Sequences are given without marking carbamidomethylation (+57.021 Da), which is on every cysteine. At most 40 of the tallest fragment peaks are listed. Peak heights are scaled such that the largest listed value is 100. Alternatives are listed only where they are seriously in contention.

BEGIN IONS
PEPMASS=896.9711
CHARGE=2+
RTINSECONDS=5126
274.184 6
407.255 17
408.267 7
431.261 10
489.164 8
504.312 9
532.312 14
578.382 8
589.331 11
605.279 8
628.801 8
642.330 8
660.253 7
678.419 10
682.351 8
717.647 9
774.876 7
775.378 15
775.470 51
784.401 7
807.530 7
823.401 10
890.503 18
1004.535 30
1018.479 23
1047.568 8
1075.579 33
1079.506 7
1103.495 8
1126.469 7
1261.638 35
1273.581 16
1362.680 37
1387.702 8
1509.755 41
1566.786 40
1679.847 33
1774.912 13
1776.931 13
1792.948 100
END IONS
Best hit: LIGFTGEADNPTGILFK
Est. probability: 0.98
Modifications: none
Molecular formula: C83H129N19O25
Monoisotopic mass: 1791.9407 Da
Cleavages seen: 11 of 16
Stretches of unproven order: D9-N10, T12-G13, I14-K17
Explained peaks: b4 431.261, a5 504.312, b5 532.312, b6 589.331, y6 678.419, y15-H2O++ 774.876, y15-NH3++ 775.378, y7 775.470, y9 1004.535, b10 1018.479, y10 1075.579, y12 1261.638, b13 1273.581, y13 1362.680, y14 1509.755, y15 1566.786, y16 1679.847, p 1792.948

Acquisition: Proteolytic enzyme: trypsin. The experiment used timsTOF Pro as its mass spectrometer.